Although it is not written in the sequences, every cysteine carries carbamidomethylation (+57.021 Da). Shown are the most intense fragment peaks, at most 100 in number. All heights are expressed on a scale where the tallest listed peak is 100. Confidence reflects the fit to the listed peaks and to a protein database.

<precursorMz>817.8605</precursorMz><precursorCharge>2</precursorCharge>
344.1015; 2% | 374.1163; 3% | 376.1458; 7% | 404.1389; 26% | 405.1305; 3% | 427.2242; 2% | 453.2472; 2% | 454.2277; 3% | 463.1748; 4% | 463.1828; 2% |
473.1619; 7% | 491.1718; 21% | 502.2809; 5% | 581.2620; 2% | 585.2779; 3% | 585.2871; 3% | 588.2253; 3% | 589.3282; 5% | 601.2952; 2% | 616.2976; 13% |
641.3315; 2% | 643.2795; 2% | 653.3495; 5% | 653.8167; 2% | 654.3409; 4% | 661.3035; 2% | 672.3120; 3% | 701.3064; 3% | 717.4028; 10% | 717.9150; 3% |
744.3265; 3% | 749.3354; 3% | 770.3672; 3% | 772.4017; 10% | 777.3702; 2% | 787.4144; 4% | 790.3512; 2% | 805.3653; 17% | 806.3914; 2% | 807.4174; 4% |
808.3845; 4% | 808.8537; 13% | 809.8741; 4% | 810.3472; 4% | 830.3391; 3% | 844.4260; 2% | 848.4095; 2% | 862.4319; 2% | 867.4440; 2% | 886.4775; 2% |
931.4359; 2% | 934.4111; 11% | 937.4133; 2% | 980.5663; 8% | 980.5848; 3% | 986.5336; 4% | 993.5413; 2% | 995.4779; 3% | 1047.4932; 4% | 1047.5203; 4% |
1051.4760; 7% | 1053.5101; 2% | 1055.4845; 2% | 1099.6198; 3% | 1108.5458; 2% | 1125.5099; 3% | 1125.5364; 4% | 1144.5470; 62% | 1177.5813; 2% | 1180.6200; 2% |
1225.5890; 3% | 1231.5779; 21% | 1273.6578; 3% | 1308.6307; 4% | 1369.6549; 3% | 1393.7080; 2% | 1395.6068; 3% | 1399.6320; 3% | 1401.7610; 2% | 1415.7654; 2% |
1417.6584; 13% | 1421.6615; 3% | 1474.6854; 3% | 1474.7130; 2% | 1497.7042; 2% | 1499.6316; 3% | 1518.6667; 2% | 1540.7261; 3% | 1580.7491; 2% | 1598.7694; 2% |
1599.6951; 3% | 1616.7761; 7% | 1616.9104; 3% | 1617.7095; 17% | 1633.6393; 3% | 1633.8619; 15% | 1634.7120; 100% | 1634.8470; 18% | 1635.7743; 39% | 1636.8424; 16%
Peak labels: a3 at 376.15 | b3 at 404.14 | a4 at 463.17 | b4-H2O at 473.16 | b4 at 491.17 | y4 at 502.28 | b5 at 588.23 | y11 2+ at 616.30 | internal PLEGMD at 643.28 | b6 at 701.31 | y7 at 805.37 | precursor-H2O 2+ at 808.85 | y8 at 934.41 | y9 at 1047.49 | y10 at 1144.55 | y11 at 1231.58 | y12 at 1417.66 | y13 at 1474.69 | precursor at 1634.71
Potential peptides:
  CGWSPLEGMDFHAK (0.99)
Modified residues: only the fixed ones; Precursor mass error: +2.9 ppm; Matched intensity: 49%; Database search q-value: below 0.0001; Measured neutral mass: 1633.706 Da

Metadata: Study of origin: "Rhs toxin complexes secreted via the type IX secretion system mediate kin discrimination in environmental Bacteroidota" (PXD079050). Sample source (organism): Chryseobacterium nematophagum. Conditions of this sample: material: culture supernatant (secreted proteins); time: overnight culture; extract: TCA precipitation. The protease used was trypsin. The measurements were made on timsTOF HT.